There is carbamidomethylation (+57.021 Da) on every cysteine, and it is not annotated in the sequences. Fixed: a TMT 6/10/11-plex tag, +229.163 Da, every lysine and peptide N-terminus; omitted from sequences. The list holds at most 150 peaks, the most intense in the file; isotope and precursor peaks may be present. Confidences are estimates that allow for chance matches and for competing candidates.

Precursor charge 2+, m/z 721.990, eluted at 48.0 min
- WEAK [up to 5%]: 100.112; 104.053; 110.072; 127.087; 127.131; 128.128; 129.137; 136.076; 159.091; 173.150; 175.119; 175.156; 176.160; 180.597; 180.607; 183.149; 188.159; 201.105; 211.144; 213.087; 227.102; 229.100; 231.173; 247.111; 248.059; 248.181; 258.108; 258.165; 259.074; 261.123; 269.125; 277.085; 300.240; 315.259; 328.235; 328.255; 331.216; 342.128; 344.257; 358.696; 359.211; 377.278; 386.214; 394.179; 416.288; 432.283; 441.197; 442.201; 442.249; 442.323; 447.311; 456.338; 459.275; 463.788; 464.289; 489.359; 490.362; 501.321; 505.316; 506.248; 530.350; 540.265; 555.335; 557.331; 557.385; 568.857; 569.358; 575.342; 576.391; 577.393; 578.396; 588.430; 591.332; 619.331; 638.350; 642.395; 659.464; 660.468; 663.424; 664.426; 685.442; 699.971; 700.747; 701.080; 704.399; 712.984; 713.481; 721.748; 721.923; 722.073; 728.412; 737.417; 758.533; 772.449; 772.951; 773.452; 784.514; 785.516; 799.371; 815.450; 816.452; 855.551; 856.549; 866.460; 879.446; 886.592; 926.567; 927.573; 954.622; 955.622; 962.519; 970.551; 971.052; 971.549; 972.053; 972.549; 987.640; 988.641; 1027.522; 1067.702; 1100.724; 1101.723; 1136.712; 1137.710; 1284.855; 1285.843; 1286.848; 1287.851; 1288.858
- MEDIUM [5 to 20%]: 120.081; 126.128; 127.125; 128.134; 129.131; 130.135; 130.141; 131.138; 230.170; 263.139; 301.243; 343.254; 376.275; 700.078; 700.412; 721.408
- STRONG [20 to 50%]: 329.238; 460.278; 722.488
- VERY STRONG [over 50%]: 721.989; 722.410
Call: IITQVAVLK, probability 99%
Formula: C62[13C]8H125N13[15N]2O16; Bonds covered: 8 of 8; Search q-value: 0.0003; Order not fixed by the main ion series: none
Annotation: 376.28 = y1, 489.36 = y2, 588.43 = y3, 659.46 = y4, 758.53 = y5, 886.59 = y6, 987.64 = y7, 1100.72 = y8, 343.25 = b1, 456.34 = b2, 557.39 = b3, 685.44 = b4, 784.51 = b5, 855.55 = b6, 954.62 = b7, 1067.70 = b8, 315.26 = a1, 712.98 = parent-H2O++, 713.48 = parent-NH3++, 721.99 = parent++, 230.17 = whole tag, 126.13 = tag reporter, 127.13 = tag reporter, 127.13 = tag reporter, 128.13 = tag reporter, 128.13 = tag reporter, 129.13 = tag reporter, 129.14 = tag reporter, 130.14 = tag reporter, 130.14 = tag reporter, 131.14 = tag reporter, 231.17 = whole tag isotope, 344.26 = b1 isotope, 377.28 = y1 isotope, 490.36 = y2 isotope, 660.47 = y4 isotope, 722.49 = parent++ isotope, 785.52 = b5 isotope, 856.55 = b6 isotope, 955.62 = b7 isotope, 988.64 = y7 isotope, 1101.72 = y8 isotope

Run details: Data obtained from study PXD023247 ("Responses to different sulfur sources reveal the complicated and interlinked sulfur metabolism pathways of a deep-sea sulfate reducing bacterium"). Derived from Oceanidesulfovibrio marinus. The sample: run type: fraction series; strain: CS1; material: cells. The proteins underwent trypsin digestion. How were the spectra acquired? On Q Exactive Plus, using HCD.